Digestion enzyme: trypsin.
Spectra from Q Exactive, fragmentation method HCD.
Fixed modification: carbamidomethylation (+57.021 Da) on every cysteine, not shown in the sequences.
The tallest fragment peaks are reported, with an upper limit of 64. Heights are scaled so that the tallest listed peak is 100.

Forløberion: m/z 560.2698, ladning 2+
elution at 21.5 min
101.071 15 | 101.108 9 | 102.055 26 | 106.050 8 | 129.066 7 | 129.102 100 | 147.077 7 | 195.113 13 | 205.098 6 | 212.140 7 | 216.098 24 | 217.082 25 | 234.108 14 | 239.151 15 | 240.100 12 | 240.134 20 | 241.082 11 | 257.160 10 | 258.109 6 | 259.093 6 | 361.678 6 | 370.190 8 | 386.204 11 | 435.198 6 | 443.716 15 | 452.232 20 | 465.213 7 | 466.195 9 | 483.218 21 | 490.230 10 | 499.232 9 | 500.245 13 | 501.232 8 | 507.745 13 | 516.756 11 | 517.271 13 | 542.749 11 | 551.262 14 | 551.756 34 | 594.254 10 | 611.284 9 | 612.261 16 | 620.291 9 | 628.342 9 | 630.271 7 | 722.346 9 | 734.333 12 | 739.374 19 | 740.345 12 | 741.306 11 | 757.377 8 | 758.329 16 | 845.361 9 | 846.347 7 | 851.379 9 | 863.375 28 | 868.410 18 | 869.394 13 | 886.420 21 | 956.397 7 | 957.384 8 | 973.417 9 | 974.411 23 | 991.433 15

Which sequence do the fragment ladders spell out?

From precursor m/z 560.2698 and charge 2+, the neutral mass comes to 1118.525 Da.

y ladder, starting at 19.018 for water plus a proton, read from the C-terminus:
y1 106.050: +87.032 = S
y2 234.108: +128.058 = Q
y(n) 620.291: +386.183 = residues left unassigned
y(n) 734.333: +114.042 = N
y(n) 863.375: +129.042 = E
y(n) 991.433: +128.058 = Q
End of the y ladder to MH+: 128.10 = K

b ladder from the N-terminus, baseline proton = 1.007:
b2 257.160: +256.153 = a gap that could be K + Q
b3 386.204: +129.044 = E
b4 500.245: +114.041 = N
b5 628.342: +128.097 = K
b6 757.377: +129.035 = E
b7 886.420: +129.043 = E
Delta mass, final b ion to full peptide (MH+ minus water): 215.10 = a gap that could be N + T, or Q + S

Assigned peptide KQENKEEQS, theoretical mass 1118.520 Da.

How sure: 99%
Peak assignments: {"y(1)": 106.050, "y(2)": 234.108, "y(5)": 620.291, "y(6)": 734.333, "y(7)": 863.375, "y(8)": 991.433, "b(2)": 257.160, "b(3)": 386.204, "b(4)": 500.245, "b(5)": 628.342, "b(6)": 757.377, "b(7)": 886.420, "b(7) 2+": 443.716, "b(8) 2+": 507.745, "y(2)-H2O": 216.098, "y(2)-NH3": 217.082, "y(7)-H2O": 845.361, "y(7)-NH3": 846.347, "y(8)-H2O": 973.417, "y(8)-NH3": 974.411, "b(2)-H2O": 239.151, "b(2)-NH3": 240.134, "b(4)-NH3": 483.218, "b(6)-H2O": 739.374, "b(6)-H2O 2+": 370.190, "b(7)-H2O": 868.410, "b(7)-NH3": 869.394, "b(7)-NH3 2+": 435.198, "b(8)-NH3 2+": 499.232, "a(1)": 101.108, "precursor-H2O 2+": 551.262, "precursor-NH3 2+": 551.756, "internal QE-H2O": 240.100, "internal EE-H2O": 241.082, "internal QE": 258.109, "internal EE": 259.093, "internal ENKE": 501.232, "immonium Q": 101.071, "immonium E": 102.055}